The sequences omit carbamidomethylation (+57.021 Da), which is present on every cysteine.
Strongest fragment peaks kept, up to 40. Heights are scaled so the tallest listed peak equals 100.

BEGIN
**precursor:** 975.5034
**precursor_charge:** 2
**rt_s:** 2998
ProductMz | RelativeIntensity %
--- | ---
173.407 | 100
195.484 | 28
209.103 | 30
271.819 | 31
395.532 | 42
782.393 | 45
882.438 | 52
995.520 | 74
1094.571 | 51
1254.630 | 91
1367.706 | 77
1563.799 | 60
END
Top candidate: TEVGPVLCVLTYLDQSR (probable, 90%)
Mass error: -0.3 ppm | Intensity explained: 59% | Source protein: Diadenosine hexaphosphate hydrolase (ndx1, A0A0D8FUK5) | Location: 65-81 | Taxon: Ferrimicrobium acidiphilum | Residues the ladder does not order: T1-G4, P5-V6, T11-R17
Ion assignments: [(882.438, "y7+"), (995.520, "y8+"), (1094.571, "y9+"), (1254.630, "y10+"), (1367.706, "y11+"), (1563.799, "y13+")]

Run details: Sample origin: Ferrimicrobium acidiphilum DSM 19497. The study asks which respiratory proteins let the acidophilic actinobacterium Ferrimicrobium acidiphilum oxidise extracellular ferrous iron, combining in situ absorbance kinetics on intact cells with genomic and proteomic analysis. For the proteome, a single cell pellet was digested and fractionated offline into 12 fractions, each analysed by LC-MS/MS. Recorded for this sample: strain: DSM 19497; material: cells. Digested with trypsin. Fragmentation was carried out by HCD, with Orbitrap Fusion as the instrument.